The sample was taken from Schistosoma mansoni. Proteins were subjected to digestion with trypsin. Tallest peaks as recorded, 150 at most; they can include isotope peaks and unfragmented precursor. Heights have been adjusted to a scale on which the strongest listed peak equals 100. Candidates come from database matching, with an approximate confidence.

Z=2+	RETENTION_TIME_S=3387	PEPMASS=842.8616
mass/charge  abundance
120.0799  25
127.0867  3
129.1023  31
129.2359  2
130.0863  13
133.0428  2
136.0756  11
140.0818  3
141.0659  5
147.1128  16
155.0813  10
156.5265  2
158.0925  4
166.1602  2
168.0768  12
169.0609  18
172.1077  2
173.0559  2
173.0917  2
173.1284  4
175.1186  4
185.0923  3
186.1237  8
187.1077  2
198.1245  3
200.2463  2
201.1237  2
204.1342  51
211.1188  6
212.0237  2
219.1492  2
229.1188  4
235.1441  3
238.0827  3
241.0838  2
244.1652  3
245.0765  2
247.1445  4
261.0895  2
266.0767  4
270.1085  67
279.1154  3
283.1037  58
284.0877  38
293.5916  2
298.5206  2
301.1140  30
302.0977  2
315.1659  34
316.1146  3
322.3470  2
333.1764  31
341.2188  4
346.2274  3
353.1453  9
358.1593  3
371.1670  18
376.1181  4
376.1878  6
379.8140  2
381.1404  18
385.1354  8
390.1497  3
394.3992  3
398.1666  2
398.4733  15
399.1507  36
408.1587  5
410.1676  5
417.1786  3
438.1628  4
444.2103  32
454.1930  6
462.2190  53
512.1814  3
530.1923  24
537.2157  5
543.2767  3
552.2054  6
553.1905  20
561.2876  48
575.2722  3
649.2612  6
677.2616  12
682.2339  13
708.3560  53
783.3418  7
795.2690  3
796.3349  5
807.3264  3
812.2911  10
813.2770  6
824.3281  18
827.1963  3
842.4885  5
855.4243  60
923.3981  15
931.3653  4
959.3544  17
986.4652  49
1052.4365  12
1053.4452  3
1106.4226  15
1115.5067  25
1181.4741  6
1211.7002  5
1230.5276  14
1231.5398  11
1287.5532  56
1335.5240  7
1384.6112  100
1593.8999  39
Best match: QGDPGDEMFFVEEGK (very high, 99%)
Modified residues: none; Precursor mass error: -0.0 ppm; Bond coverage: 12 of 14; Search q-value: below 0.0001; Protein match: cAMP-dependent protein kinase type II regulatory subunit (G4LV34); Organism: Schistosoma mansoni; Precursor neutral mass: 1683.709 Da; Order taken from the database: Q1-D3
Interpreted peaks: 120.0799 = imm. F, 127.0867 = internal PG-CO, 129.1023 = y1-H2O, 130.0863 = y1-NH3, 147.1128 = y1, 155.0813 = internal PG, 158.0925 = a2, 168.0768 = b2-H2O, 169.0609 = b2-NH3, 173.0559 = internal GD, 186.1237 = y2-H2O, 187.1077 = y2-NH3, 201.1237 = internal VE-CO, 204.1342 = y2, 219.1492 = internal FV-CO, 229.1188 = internal VE, 245.0765 = internal DE, 247.1445 = internal FV, 261.0895 = internal EM, 270.1085 = internal GDP, 279.1154 = internal MF, 283.1037 = b3-H2O, 284.0877 = b3-NH3, 301.1140 = b3, 302.0977 = internal GDE, 315.1659 = y3-H2O, 316.1146 = internal EEG, 333.1764 = y3, 358.1593 = internal VEE, 376.1181 = internal DEM, 376.1878 = internal FVE, 381.1404 = b4-NH3, 385.1354 = internal DPGD, 390.1497 = internal EMF-H2O, 398.1666 = b4, 399.1507 = internal PGDE, 408.1587 = internal EMF, 438.1628 = b5-NH3, 444.2103 = y4-H2O, 462.2190 = y4, 530.1923 = internal PGDEM, 543.2767 = y5-H2O, 552.2054 = b6-H2O, 553.1905 = b6-NH3, 561.2876 = y5, 677.2616 = internal PGDEMF, 682.2339 = b7-NH3, 708.3560 = y6, 812.2911 = b8-H2O, 813.2770 = b8-NH3, 855.4243 = y7, 959.3544 = b9-H2O, 986.4652 = y8, 1106.4226 = b10-H2O, 1115.5067 = y9, 1230.5276 = y10, 1231.5398 = y10+i, 1287.5532 = y11, 1335.5240 = b12-NH3, 1384.6112 = y12